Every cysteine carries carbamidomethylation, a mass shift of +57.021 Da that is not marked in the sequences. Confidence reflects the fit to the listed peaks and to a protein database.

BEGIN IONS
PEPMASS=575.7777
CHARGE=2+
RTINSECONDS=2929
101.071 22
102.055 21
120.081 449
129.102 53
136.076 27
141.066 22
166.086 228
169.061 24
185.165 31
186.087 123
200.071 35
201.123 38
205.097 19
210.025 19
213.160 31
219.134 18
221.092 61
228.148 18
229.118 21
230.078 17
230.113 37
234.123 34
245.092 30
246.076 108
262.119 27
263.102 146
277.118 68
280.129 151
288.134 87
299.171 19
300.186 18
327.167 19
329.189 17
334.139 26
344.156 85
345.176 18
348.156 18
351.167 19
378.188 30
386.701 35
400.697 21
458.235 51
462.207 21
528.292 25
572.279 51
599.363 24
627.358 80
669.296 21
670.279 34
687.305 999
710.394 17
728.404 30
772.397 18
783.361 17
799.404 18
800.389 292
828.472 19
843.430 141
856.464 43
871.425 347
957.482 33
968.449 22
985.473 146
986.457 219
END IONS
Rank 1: RATENDIANF, 99%
Mods: none
Calculated mass: 1149.5415 Da
Precursor error: -0.5 ppm
Explained intensity: 72%
Backbone bonds with an ion: 7 of 9
Species: Homo sapiens
Observed mass: 1149.541 Da
Peak assignments:
* 102.055 = immonium E
* 120.081 = immonium F
* 166.086 = y1
* 186.087 = internal-AN
* 201.123 = internal-DI-CO
* 228.148 = b2
* 229.118 = internal-DI
* 230.078 = internal-ND
* 262.119 = y2-H2O
* 263.102 = y2-NH3
* 280.129 = y2
* 299.171 = internal-IAN
* 334.139 = y3-NH3
* 344.156 = b6^2+
* 351.167 = y3
* 400.697 = b7^2+
* 458.235 = b4
* 572.279 = b5
* 669.296 = b6-H2O
* 670.279 = b6-NH3
* 687.305 = b6
* 772.397 = a7
* 783.361 = b7-NH3
* 800.389 = b7
* 843.430 = a8
* 871.425 = b8
* 968.449 = b9-NH3
* 985.473 = b9

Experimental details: The sample is from Homo sapiens. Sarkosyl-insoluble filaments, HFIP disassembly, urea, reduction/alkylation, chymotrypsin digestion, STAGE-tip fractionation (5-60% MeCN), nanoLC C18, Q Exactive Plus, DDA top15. Sample details: material: prefrontal cortex, sarkosyl-insoluble filament extract; clinical group: FTLD-TDP type C; extract: sarkosyl-insoluble, chymotrypsin digest; fraction: 1. Cleavage enzyme: chymotrypsin. Instrument and fragmentation method: Q Exactive Plus, HCD.